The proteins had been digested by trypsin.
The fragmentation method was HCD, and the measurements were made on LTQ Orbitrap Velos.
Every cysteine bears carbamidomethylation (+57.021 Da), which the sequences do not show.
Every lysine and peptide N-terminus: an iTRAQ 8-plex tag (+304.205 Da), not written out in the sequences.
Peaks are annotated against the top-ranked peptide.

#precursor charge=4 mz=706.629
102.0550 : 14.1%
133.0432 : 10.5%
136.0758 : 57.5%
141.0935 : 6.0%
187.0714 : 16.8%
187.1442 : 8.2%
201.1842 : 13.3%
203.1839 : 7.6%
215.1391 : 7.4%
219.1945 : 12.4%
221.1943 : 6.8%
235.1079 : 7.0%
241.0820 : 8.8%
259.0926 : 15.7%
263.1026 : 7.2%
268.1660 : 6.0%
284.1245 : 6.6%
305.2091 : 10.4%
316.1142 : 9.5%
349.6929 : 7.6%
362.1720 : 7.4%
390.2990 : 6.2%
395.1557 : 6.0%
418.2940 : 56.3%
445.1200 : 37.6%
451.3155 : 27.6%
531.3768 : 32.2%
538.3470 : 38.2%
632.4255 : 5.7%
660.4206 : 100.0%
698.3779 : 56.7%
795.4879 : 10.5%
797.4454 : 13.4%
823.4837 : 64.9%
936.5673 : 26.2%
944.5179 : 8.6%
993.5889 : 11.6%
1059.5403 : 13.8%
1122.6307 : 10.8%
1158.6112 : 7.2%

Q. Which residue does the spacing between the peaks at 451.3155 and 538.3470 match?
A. The observed gap, 87.0315, agrees with the residue mass of serine (S), 87.0320.

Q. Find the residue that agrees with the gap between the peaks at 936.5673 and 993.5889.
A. Observed 57.0216, residue mass 57.0215, matched to glycine (G).

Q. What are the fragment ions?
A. b3 at 660.4206 | b4 at 823.4837 | immonium Y at 136.0758 | y3 at 698.3779 | b1 at 418.2940 | y2 at 538.3470 | b2 at 531.3768 | y1 at 451.3155 | b5 at 936.5673 | internal GE at 187.0714 | internal EE at 259.0926 | immonium E at 102.0550 | y6 at 1059.5403 | y4 at 797.4454 | b6 at 993.5889 | b7 at 1122.6307 | a4 at 795.4879 | immonium C(cam) at 133.0432 | whole tag at 305.2091 | internal GEE at 316.1142 | internal EE-18 at 241.0820 | y5 at 944.5179 | internal TL-28 at 187.1442 | y3^2 at 349.6929 | internal TL at 215.1391 | internal VDF at 362.1720 | y7 at 1158.6112 | internal DF at 263.1026 | internal DF-28 at 235.1079 | a1 at 390.2990 | a3 at 632.4255

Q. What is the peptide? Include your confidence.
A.
1) IIEYIGEEEATLVDFVCSK [0.99]